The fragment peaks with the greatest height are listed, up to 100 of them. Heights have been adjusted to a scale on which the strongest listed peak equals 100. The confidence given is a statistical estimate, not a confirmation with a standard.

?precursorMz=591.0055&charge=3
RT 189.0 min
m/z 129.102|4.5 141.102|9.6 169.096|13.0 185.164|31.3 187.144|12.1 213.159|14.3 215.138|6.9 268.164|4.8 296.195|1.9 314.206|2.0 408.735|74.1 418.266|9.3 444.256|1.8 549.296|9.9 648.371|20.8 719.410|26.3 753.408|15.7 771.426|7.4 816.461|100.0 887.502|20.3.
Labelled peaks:
418.27,y4
549.30,y5
648.37,y6
719.41,y7
816.46,y8
408.74,y8^2
887.50,y9
444.26,y9^2
213.16,b2
314.21,b3
771.43,b8
129.10,y1-H2O
296.20,b3-H2O
753.41,b8-H2O
185.16,a2
141.10,int. AP-CO
169.10,int. AP
187.14,int. TI-CO
215.14,int. TI
268.16,int. PAV
Proposed peptide: IVTIEASGIAPAVMTGLK 99%
Modified residues: none
Elemental formula: C79H139N19O24S
Precursor mass error: -0.8 ppm
Explained intensity: 100%
Bonds covered: 9 of 17
Source protein: Xanthine phosphoribosyltransferase (xpt, Q88CB6)
Measured neutral mass: 1769.995 Da
Order not shown by the fragments: I1-V2, I4-G8, T15-K18

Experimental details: The sample derives from Pseudomonas putida KT2440. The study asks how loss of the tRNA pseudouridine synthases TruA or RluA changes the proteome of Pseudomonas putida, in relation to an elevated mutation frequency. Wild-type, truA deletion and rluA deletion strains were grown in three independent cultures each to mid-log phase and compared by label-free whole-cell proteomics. For digestion, trypsin was used. The measurements were made on LTQ Orbitrap XL.